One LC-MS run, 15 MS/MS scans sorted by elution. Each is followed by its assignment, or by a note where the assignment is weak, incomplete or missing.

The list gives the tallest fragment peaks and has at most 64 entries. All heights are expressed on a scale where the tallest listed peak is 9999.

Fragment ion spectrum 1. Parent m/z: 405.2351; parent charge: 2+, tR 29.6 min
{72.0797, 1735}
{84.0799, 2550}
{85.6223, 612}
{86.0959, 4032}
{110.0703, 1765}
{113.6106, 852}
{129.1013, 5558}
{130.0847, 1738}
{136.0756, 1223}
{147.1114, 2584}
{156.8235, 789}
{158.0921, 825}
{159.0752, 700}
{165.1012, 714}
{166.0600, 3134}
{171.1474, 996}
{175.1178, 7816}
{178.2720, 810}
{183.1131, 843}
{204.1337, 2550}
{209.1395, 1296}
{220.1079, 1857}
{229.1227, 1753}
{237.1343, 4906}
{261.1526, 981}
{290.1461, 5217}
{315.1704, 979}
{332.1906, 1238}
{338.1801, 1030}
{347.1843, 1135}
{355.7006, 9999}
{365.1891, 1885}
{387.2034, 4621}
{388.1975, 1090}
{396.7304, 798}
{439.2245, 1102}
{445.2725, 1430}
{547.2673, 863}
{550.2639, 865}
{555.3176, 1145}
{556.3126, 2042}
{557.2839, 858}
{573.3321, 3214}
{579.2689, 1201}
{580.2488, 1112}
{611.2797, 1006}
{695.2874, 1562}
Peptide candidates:
  VHQLQGK	very high, 99%
Annotation: 355.7006 y6++ | 129.1013 y1-H2O | 237.1343 b2 | 86.0959 immonium L/I | 573.3321 y5 | 147.1114 y1 | 84.0799 immonium K-NH3 | 204.1337 y2 | 556.3126 y5-NH3 | 365.1891 b3 | 110.0703 immonium H | 130.0847 y1-NH3 | 72.0797 immonium V | 445.2725 y4 | 209.1395 a2 | 332.1906 y3 | 347.1843 b3-H2O | 315.1704 y3-NH3

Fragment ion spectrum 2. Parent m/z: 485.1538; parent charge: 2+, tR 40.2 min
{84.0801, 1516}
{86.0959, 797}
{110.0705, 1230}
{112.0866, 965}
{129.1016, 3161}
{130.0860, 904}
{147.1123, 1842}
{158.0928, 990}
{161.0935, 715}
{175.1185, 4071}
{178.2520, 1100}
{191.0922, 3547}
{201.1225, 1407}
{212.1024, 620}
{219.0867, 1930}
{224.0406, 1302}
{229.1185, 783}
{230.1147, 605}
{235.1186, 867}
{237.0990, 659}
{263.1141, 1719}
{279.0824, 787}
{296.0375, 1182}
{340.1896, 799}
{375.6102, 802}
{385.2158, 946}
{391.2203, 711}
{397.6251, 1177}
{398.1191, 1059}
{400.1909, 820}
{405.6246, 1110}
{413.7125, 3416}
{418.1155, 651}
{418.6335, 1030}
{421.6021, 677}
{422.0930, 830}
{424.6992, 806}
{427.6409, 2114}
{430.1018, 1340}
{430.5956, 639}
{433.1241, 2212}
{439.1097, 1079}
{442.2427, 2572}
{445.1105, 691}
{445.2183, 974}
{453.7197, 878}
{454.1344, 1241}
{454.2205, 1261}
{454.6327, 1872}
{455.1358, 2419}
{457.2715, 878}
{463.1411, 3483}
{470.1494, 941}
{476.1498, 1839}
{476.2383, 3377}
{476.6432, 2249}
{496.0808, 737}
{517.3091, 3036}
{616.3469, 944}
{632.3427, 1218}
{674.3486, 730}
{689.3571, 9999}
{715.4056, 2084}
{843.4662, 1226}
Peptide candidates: not identified

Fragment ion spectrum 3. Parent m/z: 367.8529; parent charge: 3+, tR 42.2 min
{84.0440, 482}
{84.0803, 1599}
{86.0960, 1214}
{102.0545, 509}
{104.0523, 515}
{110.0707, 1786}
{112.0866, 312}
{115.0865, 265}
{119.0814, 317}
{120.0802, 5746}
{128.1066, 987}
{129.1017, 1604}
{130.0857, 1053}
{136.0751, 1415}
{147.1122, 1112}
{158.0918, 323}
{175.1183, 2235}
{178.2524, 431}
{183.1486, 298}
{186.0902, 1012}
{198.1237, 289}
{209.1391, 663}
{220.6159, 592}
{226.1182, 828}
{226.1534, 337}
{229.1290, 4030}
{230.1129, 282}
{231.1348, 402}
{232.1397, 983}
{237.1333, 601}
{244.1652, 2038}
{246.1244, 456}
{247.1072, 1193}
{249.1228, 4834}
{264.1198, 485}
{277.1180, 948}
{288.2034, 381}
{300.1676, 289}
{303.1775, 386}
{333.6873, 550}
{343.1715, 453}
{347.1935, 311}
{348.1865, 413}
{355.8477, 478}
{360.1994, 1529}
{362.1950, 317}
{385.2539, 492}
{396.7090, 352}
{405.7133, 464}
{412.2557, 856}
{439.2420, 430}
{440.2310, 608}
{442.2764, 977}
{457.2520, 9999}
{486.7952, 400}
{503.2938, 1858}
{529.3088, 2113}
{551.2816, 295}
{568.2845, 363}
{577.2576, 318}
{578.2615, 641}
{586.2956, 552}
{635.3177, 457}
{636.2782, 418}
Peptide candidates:
  QYSGHSGPIR	very high, 99%
Annotation: 175.1183 y1 | 529.3088 y5 | 110.0707 immonium H | 136.0751 immonium Y | 86.0960 immonium L/I | 442.2764 y4 | 333.6873 y6++ | 385.2539 y3 | 84.0440 immonium Q-NH3 | 405.7133 y8++ | 288.2034 y2 | 396.7090 y8-H2O++ | 158.0918 y1-NH3 | 362.1950 y7++ | 112.0866 immonium R-NH3

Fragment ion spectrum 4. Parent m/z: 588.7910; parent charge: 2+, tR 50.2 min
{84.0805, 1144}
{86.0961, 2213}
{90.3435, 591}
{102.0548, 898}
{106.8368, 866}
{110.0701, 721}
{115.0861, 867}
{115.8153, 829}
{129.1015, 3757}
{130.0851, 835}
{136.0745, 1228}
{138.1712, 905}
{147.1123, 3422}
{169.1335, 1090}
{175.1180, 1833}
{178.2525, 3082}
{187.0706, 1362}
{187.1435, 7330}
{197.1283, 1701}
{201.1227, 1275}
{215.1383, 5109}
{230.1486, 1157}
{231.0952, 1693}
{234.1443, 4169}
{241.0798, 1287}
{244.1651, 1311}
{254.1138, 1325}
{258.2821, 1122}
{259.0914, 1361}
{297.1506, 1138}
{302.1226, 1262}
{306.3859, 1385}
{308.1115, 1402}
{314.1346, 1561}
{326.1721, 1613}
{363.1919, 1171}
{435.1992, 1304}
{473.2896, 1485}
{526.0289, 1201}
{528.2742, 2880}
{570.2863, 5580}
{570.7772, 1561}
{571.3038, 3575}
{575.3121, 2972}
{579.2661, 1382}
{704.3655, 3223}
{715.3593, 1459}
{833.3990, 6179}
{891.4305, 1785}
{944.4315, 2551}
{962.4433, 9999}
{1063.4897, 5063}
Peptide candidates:
  LTEEENNLSK	very high, 99%
Annotation: 962.4433 y8 | 187.1435 a2 | 833.3990 y7 | 215.1383 b2 | 1063.4897 y9 | 234.1443 y2 | 129.1015 y1-H2O | 147.1123 y1 | 575.3121 y5 | 944.4315 y8-H2O | 86.0961 immonium L/I | 197.1283 b2-H2O | 231.0952 internal TE | 326.1721 b3-H2O | 259.0914 internal EE | 241.0798 internal EE-H2O | 201.1227 internal LS | 84.0805 immonium K-NH3 | 102.0548 immonium E | 130.0851 y1-NH3

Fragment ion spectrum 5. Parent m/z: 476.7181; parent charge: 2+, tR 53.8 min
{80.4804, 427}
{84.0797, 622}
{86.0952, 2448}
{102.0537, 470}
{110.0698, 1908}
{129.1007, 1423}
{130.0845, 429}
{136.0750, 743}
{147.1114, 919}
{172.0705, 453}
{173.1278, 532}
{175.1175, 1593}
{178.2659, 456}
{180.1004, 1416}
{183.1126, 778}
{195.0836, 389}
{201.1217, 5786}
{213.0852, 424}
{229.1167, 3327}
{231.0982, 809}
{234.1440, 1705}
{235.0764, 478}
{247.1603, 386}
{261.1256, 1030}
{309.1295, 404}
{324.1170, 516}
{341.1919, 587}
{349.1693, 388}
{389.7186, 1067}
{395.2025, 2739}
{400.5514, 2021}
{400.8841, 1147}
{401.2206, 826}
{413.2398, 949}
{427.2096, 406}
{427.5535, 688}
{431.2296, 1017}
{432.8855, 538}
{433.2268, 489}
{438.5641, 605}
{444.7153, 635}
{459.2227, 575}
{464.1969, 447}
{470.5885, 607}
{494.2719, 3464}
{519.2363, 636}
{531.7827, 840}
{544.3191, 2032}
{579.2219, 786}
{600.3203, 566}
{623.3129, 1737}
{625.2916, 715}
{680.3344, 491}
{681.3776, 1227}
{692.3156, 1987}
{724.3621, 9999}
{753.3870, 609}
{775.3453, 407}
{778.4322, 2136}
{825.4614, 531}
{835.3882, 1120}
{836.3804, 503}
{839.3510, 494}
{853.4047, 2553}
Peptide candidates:
  LM[Oxidation]IDDDSK	high, 90%
Annotation: 86.0952 immonium L/I | 692.3156 y6 | 234.1440 y2 | 129.1007 y1-H2O | 261.1256 b2 | 147.1114 y1 | 579.2219 y5 | 444.7153 precursor-CH4SO++ | 84.0797 immonium K-NH3 | 839.3510 y7 | 464.1969 y4 | 130.0845 y1-NH3 | 775.3453 y7-CH4SO | 349.1693 y3

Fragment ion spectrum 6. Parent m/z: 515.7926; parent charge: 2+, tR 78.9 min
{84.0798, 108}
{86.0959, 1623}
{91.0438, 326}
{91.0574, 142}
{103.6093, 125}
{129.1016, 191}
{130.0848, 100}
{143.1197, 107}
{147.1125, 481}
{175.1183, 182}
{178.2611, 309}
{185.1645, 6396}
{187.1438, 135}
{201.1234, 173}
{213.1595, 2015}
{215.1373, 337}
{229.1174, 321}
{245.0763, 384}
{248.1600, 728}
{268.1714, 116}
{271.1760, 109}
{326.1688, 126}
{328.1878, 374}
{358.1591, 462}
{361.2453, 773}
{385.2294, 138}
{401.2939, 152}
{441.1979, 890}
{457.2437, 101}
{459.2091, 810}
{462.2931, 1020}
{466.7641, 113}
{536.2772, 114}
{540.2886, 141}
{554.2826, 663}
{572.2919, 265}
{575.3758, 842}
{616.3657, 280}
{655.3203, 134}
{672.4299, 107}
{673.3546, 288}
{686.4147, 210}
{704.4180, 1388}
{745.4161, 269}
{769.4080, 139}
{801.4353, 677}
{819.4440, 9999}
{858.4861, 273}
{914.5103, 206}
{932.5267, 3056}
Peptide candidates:
  DIPDLTTKK	high, 90%
Annotation: 86.0959 immonium L/I | 441.1979 b4 | 554.2826 b5 | 147.1125 y1 | 229.1174 b2 | 129.1016 y1-H2O | 201.1234 a2 | 655.3203 b6 | 326.1688 b3 | 536.2772 b5-H2O | 84.0798 immonium K-NH3 | 130.0848 y1-NH3
Probably co-isolated: VLDELTLTK/2 at m/z 516.30, with 213.1595 b2 | 248.1600 y2 | 328.1878 b3 | 361.2453 y3 | 462.2931 y4 | 575.3758 y5 | 704.4180 y6 | 819.4440 y7 | 932.5267 y8

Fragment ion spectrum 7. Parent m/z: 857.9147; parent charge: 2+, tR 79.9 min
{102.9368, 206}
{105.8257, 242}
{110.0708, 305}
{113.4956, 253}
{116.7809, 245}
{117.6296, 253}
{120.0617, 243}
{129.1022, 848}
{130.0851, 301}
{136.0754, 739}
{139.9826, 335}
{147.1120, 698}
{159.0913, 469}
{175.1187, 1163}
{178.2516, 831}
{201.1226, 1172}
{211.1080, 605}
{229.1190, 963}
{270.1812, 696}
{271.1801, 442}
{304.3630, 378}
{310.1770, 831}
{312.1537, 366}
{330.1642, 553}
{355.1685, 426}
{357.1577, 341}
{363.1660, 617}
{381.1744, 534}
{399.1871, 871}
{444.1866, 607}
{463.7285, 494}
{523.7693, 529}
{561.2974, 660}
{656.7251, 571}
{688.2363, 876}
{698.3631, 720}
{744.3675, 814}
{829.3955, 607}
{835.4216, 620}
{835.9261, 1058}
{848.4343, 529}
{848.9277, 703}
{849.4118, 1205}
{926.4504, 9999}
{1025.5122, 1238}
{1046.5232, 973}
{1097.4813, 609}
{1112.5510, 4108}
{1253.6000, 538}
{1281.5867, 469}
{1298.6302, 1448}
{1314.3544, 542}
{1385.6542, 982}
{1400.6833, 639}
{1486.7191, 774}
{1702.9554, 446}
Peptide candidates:
  EVTSWSVPMHSAIDR	very high, 99%
Annotation: 926.4504 y8 | 1112.5510 y10 | 1298.6302 y11 | 1025.5122 y9 | 849.4118 precursor-NH3++ | 201.1226 a2 | 175.1187 y1 | 1385.6542 y12 | 229.1190 b2 | 399.1871 b4-H2O | 1486.7191 y13 | 698.3631 y6 | 561.2974 y5 | 829.3955 y7 | 211.1080 b2-H2O | 330.1642 b3 | 463.7285 y8++ | 159.0913 immonium W | 1281.5867 y11-NH3 | 312.1537 b3-H2O | 110.0708 immonium H

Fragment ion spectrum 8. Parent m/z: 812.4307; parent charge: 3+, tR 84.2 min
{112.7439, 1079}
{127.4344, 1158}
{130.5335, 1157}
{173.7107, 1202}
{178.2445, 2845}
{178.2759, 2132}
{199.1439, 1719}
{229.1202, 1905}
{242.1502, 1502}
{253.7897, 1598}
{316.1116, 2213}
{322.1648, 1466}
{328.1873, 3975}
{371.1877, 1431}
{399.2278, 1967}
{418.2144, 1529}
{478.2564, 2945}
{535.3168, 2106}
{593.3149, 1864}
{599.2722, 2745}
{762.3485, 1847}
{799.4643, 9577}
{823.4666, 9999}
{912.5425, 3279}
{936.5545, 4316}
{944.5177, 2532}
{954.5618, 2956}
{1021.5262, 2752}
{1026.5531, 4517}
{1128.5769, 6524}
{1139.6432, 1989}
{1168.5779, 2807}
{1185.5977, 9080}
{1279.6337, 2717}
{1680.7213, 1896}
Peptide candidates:
  RLEPM[Oxidation]AQLAIQFGNDSIKPYK	high, 90%
Annotation: 1026.5531 b9 | 478.2564 b8++ | 1168.5779 y10 | 1021.5262 y9 | 1279.6337 y11-NH3 | 535.3168 y4 | 1139.6432 b10 | 399.2278 b3 | 322.1648 b5++

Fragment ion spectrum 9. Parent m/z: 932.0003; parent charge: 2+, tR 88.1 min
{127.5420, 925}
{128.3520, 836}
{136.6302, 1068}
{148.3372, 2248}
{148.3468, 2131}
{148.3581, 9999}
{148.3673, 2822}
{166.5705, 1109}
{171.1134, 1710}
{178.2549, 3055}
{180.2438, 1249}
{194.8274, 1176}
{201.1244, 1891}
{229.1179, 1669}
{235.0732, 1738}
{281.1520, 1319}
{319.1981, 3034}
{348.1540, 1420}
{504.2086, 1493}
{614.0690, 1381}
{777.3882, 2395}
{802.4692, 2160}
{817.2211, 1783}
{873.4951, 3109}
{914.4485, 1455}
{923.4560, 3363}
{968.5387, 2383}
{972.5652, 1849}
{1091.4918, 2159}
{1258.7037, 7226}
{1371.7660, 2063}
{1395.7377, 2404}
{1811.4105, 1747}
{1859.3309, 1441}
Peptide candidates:
  AVSSM[Oxidation]ISAQVAAEGLIATK	high, 90%
Annotation: 1258.7037 y13 | 873.4951 y9 | 319.1981 y3 | 802.4692 y8 | 972.5652 y10 | 171.1134 b2

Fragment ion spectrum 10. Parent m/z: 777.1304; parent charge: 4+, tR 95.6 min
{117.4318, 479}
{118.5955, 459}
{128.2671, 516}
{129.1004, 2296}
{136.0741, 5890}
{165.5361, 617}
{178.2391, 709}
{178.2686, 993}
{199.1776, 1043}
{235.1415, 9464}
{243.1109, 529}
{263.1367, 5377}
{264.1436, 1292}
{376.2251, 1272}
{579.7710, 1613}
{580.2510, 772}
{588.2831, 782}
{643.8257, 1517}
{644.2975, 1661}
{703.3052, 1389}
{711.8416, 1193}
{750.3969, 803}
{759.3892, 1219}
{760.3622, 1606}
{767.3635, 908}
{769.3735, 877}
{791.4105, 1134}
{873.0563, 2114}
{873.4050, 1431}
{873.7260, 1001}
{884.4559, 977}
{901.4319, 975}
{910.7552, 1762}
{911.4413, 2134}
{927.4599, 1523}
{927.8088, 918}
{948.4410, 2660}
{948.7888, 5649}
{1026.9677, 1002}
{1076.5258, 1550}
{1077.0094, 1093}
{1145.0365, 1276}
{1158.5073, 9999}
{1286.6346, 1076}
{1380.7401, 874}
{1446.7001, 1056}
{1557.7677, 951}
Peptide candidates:
  YVILNDVHVDIM[Oxidation]DYIKPATADDEHFR	high, 90%
Annotation: 1158.5073 y10 | 235.1415 a2 | 136.0741 immonium Y | 263.1367 b2 | 948.4410 y24+++ | 873.0563 y22+++ | 910.7552 y23+++ | 579.7710 y10++ | 1076.5258 y18++ | 703.3052 y5 | 1145.0365 y19++ | 376.2251 b3 | 1286.6346 y11 | 1026.9677 y17++ | 901.4319 b15-H2O++ | 588.2831 y4

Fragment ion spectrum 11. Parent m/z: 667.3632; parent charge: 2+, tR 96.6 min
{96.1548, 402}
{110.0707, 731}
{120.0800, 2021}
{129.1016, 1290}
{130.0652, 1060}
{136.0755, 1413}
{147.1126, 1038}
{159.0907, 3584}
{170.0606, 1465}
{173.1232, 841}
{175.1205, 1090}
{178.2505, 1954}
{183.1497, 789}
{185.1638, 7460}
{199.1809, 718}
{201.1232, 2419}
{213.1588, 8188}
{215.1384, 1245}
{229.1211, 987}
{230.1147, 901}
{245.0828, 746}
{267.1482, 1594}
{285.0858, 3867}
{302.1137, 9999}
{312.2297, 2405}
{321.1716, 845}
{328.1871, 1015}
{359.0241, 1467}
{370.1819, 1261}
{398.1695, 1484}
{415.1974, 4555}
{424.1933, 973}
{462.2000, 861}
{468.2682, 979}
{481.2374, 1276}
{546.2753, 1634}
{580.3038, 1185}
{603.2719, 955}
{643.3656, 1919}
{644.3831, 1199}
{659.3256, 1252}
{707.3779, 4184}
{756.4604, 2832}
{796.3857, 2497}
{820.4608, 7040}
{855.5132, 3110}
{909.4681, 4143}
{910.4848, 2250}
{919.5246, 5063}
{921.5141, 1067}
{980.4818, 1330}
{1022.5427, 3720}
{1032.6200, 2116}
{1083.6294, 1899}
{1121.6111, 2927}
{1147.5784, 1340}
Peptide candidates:
  WDIVLSNM[Oxidation]LVK	very high, 99%
Annotation: 302.1137 b2 | 820.4608 y7 | 919.5246 y8 | 415.1974 b3 | 707.3779 y6 | 159.0907 immonium W | 756.4604 y7-CH4SO | 1032.6200 y9 | 129.1016 y1-H2O | 147.1126 y1 | 328.1871 internal DIV | 462.2000 internal LSNM[Oxidation]
Probably co-isolated: VIVILTDVYGNK/2 at m/z 667.39, with 213.1588 b2 | 312.2297 b3 | 481.2374 y4 | 796.3857 y7 | 909.4681 y8

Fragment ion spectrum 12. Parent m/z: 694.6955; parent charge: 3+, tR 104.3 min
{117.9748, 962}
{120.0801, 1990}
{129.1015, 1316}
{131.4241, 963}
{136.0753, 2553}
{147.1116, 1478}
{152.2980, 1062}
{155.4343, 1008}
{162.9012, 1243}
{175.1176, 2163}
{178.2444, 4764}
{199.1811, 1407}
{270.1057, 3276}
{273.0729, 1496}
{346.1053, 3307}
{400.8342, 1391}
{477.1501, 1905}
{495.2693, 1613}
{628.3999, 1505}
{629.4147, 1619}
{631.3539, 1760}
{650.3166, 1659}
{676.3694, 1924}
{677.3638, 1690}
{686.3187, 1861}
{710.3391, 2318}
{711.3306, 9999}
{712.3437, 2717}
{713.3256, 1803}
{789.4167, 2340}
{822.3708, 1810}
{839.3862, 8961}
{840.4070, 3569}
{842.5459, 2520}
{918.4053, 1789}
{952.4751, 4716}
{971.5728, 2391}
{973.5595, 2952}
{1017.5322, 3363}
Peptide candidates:
  LISM[Oxidation]GLSAVEIIQGYNMAR	high, 90%
Annotation: 711.3306 y6 | 839.3862 y7 | 952.4751 y8 | 1017.5322 b10 | 136.0753 immonium Y | 789.4167 b8 | 175.1176 y1 | 822.3708 y7-NH3 | 631.3539 b6 | 199.1811 a2

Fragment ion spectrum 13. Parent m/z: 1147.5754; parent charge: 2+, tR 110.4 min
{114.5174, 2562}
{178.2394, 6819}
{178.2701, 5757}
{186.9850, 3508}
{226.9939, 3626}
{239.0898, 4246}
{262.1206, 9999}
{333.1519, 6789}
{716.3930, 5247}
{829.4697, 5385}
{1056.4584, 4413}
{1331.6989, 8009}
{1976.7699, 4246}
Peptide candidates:
  FNALDTDWGFANLIDLNNLK	low, 60%
  another sequence or form	low, 40%
Annotation: 262.1206 b2 | 333.1519 b3 | 829.4697 y7 | 716.3930 y6

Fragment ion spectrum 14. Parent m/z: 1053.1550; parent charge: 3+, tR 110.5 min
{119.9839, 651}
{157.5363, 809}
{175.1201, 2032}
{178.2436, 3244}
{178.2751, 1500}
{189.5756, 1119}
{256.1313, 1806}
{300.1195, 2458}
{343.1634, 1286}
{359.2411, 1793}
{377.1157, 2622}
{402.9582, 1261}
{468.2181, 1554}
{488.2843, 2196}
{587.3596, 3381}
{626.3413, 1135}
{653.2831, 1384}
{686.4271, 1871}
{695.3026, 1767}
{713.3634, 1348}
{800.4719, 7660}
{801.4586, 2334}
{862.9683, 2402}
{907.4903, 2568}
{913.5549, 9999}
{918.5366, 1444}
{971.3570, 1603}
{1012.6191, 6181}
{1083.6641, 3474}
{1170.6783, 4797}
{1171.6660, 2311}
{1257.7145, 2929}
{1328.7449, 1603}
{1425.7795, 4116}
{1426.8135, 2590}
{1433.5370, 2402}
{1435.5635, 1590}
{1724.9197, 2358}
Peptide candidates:
  SC[+71.0371]DMGESFLDNYPDSPASSAVLNVVEALR	high, 90%
Annotation: 913.5549 y8 | 800.4719 y7 | 1012.6191 y9 | 1170.6783 y11 | 1425.7795 y14 | 1083.6641 y10 | 587.3596 y5 | 1257.7145 y12 | 377.1157 b3 | 300.1195 internal PDS | 862.9683 y17++ | 1433.5370 b12 | 1724.9197 y17 | 488.2843 y4 | 175.1201 y1 | 686.4271 y6 | 256.1313 internal SPA | 359.2411 y3 | 1328.7449 y13 | 343.1634 internal LDN

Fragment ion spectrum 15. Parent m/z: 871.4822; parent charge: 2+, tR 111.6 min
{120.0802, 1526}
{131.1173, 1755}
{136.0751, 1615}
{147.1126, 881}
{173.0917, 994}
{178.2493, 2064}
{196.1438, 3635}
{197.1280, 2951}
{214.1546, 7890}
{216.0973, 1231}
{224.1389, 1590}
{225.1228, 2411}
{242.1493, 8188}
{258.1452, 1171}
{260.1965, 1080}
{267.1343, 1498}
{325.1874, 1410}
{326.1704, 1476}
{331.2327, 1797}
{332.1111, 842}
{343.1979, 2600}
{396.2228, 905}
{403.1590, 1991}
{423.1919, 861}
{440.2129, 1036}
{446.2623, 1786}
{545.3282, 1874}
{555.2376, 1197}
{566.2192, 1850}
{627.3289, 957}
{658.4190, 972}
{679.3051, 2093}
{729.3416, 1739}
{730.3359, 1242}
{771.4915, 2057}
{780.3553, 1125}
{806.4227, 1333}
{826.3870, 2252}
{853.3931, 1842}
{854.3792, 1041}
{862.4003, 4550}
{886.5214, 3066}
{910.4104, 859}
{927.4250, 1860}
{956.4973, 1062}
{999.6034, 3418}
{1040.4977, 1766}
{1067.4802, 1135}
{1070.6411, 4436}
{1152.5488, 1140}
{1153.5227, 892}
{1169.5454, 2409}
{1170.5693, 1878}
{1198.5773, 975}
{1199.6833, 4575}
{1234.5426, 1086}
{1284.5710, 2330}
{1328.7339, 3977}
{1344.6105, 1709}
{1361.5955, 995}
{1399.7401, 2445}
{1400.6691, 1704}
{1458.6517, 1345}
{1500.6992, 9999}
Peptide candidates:
  QLTEELEQLRAKQR	high, 90%
Annotation: 242.1493 b2 | 214.1546 a2 | 343.1979 b3 | 1399.7401 y11 | 225.1228 b2-NH3 | 826.3870 b7-NH3 | 771.4915 y6 | 224.1389 b2-H2O | 326.1704 b3-NH3 | 325.1874 b3-H2O | 658.4190 y5

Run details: Yeast (Saccharomyces cerevisiae) strains expressing HA-tagged Tom40 or a Tom40-18 variant were compared with a pdr5-deletion strain carrying the empty p426-ADH vector, four replicates each. The design likely probes proteins associated with the mitochondrial outer membrane translocase Tom40. Experimental condition: organism: Saccharomyces cerevisiae. Digest: trypsin. The spectra were recorded with HCD fragmentation.